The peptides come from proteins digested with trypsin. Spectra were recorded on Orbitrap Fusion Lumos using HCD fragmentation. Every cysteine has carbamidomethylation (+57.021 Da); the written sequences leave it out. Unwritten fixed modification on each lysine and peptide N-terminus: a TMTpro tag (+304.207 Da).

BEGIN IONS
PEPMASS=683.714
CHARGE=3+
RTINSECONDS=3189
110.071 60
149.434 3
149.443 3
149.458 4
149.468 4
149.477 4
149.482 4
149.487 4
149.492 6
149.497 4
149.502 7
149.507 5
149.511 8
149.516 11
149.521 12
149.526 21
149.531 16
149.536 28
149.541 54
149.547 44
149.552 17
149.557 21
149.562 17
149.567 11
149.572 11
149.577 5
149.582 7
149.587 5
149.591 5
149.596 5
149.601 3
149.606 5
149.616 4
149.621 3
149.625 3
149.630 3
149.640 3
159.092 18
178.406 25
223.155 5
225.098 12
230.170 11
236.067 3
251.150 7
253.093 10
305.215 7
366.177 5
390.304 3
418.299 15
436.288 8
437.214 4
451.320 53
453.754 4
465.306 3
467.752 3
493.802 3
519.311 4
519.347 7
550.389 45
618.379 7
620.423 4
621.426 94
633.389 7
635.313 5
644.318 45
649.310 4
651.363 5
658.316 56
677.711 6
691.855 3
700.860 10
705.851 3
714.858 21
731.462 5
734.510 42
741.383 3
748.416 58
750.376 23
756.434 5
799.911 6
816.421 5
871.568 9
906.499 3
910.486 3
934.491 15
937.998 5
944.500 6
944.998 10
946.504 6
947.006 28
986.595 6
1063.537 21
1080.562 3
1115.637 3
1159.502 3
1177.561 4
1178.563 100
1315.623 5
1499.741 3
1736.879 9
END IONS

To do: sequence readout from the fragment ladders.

The 3+ precursor at m/z 683.714 corresponds to a neutral mass of 2048.120 Da.

From a start of water plus a proton (19.018), the y ions read from the C-terminal end:
y1 451.320: +432.302 = K(+304.21)
y2 550.389: +99.069 = V
y3 621.426: +71.037 = A
y4 734.510: +113.084 = L/I
y5 871.568: +137.058 = H
y6 986.595: +115.027 = D
y7 1115.637: +129.042 = E
Final y -> MH+: 933.49 = unidentified residues

b ladder, starting at 1.007 for a proton, read from the N-terminus:
b1 418.299: +417.292 = L/I with the terminal +304.21
b2 519.347: +101.048 = T
b3 633.389: +114.042 = N
b4 748.416: +115.027 = D
b5 934.491: +186.075 = W
b6 1063.537: +129.046 = E
b7 1178.563: +115.026 = D
b8 1315.623: +137.060 = H
b10 1499.741: +184.118 = a gap (could be A + L/I, in either order)
Taking water and the last b ion from MH+ leaves 531.38 = a gap (could be K(+304.21) + V, in either order)

Calculated mass 2048.119 Da; matched peptide LTNDWEDHLAVK. These steps cannot tell L from I.

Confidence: very strong
Peak assignments: 451.320 [y1] | 550.389 [y2] | 621.426 [y3] | 734.510 [y4] | 871.568 [y5] | 436.288 [y5²⁺] | 986.595 [y6] | 493.802 [y6²⁺] | 1115.637 [y7] | 651.363 [y8²⁺] | 816.421 [y11²⁺] | 418.299 [b1] | 519.347 [b2] | 633.389 [b3] | 748.416 [b4] | 934.491 [b5] | 1063.537 [b6] | 1178.563 [b7] | 1315.623 [b8] | 658.316 [b8²⁺] | 714.858 [b9²⁺] | 1499.741 [b10] | 750.376 [b10²⁺] | 799.911 [b11²⁺] | 649.310 [b8-H2O²⁺] | 705.851 [b9-H2O²⁺] | 390.304 [a1] | 906.499 [a5] | 677.711 [parent-H2O³⁺] | 223.155 [int. HL-CO] | 225.098 [int. DH-CO] | 251.150 [int. HL] | 253.093 [int. DH] | 366.177 [int. DHL] | 437.214 [int. DHLA] | 110.071 [imm(H)] | 159.092 [imm(W)] | 305.215 [cleaved tag]